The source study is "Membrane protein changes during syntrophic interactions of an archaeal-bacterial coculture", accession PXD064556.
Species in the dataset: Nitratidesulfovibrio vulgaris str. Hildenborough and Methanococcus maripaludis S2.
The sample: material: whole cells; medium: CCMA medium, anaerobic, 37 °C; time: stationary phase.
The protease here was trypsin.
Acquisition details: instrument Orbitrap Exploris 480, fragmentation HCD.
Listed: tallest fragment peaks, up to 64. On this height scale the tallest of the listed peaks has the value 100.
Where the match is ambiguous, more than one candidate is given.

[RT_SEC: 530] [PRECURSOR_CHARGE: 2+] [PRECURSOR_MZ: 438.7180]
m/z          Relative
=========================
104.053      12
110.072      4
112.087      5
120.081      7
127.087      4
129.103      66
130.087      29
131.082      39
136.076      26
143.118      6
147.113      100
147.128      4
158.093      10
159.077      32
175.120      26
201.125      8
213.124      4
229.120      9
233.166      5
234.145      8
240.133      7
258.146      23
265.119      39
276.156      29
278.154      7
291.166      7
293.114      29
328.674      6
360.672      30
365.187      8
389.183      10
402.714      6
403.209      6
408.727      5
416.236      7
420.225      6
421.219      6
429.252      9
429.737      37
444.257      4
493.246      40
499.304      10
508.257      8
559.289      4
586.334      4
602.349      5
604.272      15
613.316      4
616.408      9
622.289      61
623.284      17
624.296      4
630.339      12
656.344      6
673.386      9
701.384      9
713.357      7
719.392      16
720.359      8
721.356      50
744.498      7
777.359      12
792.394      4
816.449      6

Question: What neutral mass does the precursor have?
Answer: Multiplying (m/z − 1.00728) by 2 gives a neutral mass of 875.421 Da.

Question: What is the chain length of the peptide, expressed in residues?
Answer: 8 residues in total.

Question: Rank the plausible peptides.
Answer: VGPDSM(ox)VR
Est. probability: 99%

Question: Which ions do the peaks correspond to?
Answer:
104.053 immonium M
112.087 immonium R-17
129.103 a2
158.093 y1-17
175.120 y1
328.674 y6-64^2+
360.672 y6^2+
389.183 y7^2+
444.257 y4-64
508.257 y4
559.289 y5-64
623.284 y5
713.357 y7-64
777.359 y7
Another precursor seems to contribute: RGTIAMAR, 2+, precursor 438.25. Ions: b5 499.304, b6 630.339, b7 701.384, y7 719.392